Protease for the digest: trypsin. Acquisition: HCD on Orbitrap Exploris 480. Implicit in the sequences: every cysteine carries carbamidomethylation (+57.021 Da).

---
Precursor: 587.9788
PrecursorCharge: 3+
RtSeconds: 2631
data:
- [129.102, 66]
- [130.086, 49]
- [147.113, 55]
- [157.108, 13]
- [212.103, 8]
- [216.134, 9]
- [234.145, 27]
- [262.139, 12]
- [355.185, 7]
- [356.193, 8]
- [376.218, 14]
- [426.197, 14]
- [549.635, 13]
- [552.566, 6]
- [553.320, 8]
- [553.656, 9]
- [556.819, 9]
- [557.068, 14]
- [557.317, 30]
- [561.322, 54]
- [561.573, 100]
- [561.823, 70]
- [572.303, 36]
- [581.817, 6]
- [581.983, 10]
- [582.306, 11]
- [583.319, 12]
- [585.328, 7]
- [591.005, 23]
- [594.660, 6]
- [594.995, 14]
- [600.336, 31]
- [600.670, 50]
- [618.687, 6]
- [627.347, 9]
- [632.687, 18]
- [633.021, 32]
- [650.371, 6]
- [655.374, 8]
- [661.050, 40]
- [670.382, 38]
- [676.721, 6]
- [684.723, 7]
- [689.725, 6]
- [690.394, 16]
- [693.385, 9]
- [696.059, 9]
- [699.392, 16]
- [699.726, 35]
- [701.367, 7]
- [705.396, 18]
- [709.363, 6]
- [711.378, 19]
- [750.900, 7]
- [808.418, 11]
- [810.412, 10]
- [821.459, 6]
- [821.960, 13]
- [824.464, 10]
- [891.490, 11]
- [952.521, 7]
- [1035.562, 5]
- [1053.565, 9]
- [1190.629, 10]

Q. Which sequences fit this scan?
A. DTRPLQLQTHPNVDK [0.99]

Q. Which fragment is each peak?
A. 147.11 is y1; 262.14 is y2; 572.30 is y5; 709.36 is y6; 355.19 is y6^2+; 810.41 is y7; 549.64 is y14^3+; 583.32 is b5; 711.38 is b6; 356.19 is b6^2+; 824.46 is b7; 952.52 is b8; 1053.57 is b9; 1190.63 is b10; 701.37 is b12^2+; 750.90 is b13^2+; 808.42 is b14^2+; 129.10 is y1-H2O; 130.09 is y1-NH3; 1035.56 is b9-H2O; 582.31 is parent-NH3^3+; 426.20 is internal PNVD